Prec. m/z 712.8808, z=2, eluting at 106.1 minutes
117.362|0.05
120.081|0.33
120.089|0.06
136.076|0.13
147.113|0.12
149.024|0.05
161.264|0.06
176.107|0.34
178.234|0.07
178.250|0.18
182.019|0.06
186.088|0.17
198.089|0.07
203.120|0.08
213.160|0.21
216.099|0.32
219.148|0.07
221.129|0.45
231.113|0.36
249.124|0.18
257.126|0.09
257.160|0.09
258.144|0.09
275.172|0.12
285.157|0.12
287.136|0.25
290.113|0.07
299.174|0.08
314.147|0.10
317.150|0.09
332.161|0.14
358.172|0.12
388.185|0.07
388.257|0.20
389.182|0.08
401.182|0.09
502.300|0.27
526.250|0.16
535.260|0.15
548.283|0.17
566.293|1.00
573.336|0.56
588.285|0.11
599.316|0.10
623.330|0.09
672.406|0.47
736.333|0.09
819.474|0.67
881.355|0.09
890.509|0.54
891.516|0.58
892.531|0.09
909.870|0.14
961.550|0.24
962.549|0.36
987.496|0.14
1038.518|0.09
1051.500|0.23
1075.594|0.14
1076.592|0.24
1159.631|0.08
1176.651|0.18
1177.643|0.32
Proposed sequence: FTTNAAFVANLQK 0.99
Mods: none | Chemical formula: C65H101N17O19 | Theoretical neutral mass: 1423.7460 Da | Precursor error: +0.8 ppm | Bonds covered: 11 of 12 | Protein: Cystathionine beta-synthase cbs-1 (cbs-1, G5EFH8) | Taxon: Caenorhabditis elegans | Residues the ladder does not order: F1-T2
Fragment annotation: 120.081 is F immonium | 147.113 is y1 | 186.088 is internal NA | 198.089 is internal TN-H2O | 216.099 is internal TN | 221.129 is a2 | 231.113 is b2-H2O | 249.124 is b2 | 257.126 is internal NAA | 257.160 is y2-H2O | 258.144 is y2-NH3 | 275.172 is y2 | 285.157 is internal VAN | 287.136 is internal TNA | 299.174 is internal ANL | 332.161 is b3-H2O | 358.172 is internal TNAA | 388.185 is internal TTNA | 388.257 is y3 | 502.300 is y4 | 573.336 is y5 | 588.285 is b6-H2O | 672.406 is y6 | 736.333 is b7-NH3 | 819.474 is y7 | 890.509 is y8 | 891.516 is y8 isotope | 961.550 is y9 | 1075.594 is y10 | 1176.651 is y11

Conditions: Sample source (organism): Caenorhabditis elegans. Sample conditions: material: whole body; genotype: wild type; treatment: Pseudomonas lurida MYb11; time: 12 h post L4 (young adult); medium: peptone-free medium plates. The proteins were cleaved with trypsin. Precursors were fragmented using HCD; instrument: Orbitrap Fusion Lumos.